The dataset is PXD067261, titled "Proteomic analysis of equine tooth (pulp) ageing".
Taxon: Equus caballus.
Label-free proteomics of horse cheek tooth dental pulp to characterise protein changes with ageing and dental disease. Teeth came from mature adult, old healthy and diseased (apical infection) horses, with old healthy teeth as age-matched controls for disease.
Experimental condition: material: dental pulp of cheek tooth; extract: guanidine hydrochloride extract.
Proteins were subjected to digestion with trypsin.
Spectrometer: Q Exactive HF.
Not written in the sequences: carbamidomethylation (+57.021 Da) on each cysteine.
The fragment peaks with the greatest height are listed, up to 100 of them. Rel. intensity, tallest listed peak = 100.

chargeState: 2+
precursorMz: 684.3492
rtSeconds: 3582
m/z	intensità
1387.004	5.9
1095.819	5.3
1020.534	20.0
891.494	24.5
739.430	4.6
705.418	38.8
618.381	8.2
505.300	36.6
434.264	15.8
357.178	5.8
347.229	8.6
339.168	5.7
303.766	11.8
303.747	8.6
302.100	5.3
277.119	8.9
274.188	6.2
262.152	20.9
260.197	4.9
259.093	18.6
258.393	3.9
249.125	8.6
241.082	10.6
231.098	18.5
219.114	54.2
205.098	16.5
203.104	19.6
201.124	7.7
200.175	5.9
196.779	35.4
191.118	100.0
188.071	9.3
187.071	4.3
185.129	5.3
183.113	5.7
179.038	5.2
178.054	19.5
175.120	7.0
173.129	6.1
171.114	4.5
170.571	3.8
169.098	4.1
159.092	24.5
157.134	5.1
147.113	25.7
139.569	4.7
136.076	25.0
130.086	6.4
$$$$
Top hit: AFEEWSIASSLK (99%)
Mods: none | Matched intensity: 65% | Cleavages seen: 10 of 11 | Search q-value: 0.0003 | Order not shown by the fragments: A1-F2
Peak assignments:
191.118 a2
219.114 b2
705.418 y7
505.300 y5
147.113 y1
891.494 y8
159.092 imm W
1020.534 y9
259.093 int(EE)
231.098 int(EE-28)
434.264 y4
241.082 int(EE-18)
277.119 int(FE)
249.125 int(FE-28)
347.229 y3
618.381 y6
201.124 int(SI)
130.086 y1-17
173.129 int(SI-28)
183.113 int(SI-18)
185.129 int(IA)
157.134 int(IA-28)
260.197 y2